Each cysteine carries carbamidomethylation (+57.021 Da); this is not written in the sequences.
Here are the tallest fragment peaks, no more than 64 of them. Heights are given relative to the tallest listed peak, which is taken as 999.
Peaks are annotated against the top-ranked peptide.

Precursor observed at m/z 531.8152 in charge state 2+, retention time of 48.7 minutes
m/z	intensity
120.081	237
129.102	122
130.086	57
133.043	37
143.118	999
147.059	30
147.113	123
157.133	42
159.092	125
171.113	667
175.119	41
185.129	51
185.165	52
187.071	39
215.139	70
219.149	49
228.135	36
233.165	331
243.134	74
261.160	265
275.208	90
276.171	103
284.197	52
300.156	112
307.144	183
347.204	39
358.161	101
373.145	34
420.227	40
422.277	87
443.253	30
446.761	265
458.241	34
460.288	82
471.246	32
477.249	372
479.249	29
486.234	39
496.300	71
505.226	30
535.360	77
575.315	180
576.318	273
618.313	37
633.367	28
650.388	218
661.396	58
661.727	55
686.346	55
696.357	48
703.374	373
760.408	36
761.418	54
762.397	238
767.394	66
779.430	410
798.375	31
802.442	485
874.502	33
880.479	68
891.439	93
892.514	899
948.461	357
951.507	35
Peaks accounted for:
147.113: y1+
275.208: y2+
422.277: y3+
535.360: y4+
650.388: y5+
779.430: y6+
892.514: y7+
446.761: y7++
496.300: y8++
171.113: b2+
284.197: b3+
129.102: y1-H2O+
130.086: y1-NH3+
633.367: y5-NH3+
761.418: y6-H2O+
762.397: y6-NH3+
874.502: y7-H2O+
143.118: a2+
215.139: internal-LE-CO
233.165: internal-IF-CO
243.134: internal-LE
261.160: internal-IF
276.171: internal-FK
358.161: internal-LED
471.246: internal-LEDI
505.226: internal-EDIF
120.081: immonium F
Peptide candidates:
#1 AVLEDIFKK	0.99
Chemical formula: C50H83N11O14
Calculated monoisotopic mass: 1061.6121 Da
Organism: Mus musculus
Order taken from the database: none
Likely interfering peptide: LGEWVGLCK (2+, m/z 531.28): b3+ 300.156, y2+ 307.144, y3+ 420.227, y4+ 477.249, b4+ 486.234, y5+ 576.318, y7+ 891.439, y8+ 948.461

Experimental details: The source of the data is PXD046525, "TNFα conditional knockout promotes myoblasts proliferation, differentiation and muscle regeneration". The sample was sourced from Mus musculus. The sample was digested using trypsin. Measured on Orbitrap Exploris 480 (HCD).